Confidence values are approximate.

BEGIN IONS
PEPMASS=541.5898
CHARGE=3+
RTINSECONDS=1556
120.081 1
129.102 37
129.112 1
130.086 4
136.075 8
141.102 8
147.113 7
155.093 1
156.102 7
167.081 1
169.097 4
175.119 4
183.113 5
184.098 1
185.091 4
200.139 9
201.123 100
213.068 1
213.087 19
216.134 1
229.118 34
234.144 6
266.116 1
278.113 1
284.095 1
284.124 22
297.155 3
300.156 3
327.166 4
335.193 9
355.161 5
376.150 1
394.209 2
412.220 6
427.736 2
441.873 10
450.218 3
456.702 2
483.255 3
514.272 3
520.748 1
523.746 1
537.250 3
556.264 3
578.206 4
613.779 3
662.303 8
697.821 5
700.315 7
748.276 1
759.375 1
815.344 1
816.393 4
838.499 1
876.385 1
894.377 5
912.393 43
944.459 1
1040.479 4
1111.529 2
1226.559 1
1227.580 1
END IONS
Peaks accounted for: 147.113 y1; 234.144 y2; 335.193 y3; 450.218 y4; 537.250 y5; 700.315 y6; 815.344 y7; 912.393 y8; 456.702 y8(2+); 1040.479 y9; 520.748 y9(2+); 1111.529 y10; 556.264 y10(2+); 1226.559 y11; 613.779 y11(2+); 662.303 y12(2+); 441.873 y12(3+); 697.821 y13(2+); 229.118 b2; 300.156 b3; 129.102 y1-H2O; 130.086 y1-NH3; 216.134 y2-H2O; 894.377 y8-H2O; 201.123 a2; 141.102 int AP-CO; 169.097 int AP; 185.091 int PD-CO; 200.139 int AK; 213.087 int PD; 284.124 int APD; 355.161 int APDA; 376.150 int PDY; 412.220 int PDAK; 578.206 int PDYSD; 136.075 imm. Y
Call: DIAPDAKPDYSDTSK [very high]
Modified residues: none | Calculated mass: 1621.7471 Da | Intensity explained: 88% | Bond coverage: 13 of 14 | Precursor neutral mass: 1621.748 Da

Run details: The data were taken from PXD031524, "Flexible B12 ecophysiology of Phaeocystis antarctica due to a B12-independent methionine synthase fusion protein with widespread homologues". Sample from Phaeocystis antarctica. Digestion enzyme: trypsin. Tandem mass spectra were obtained on Q Exactive.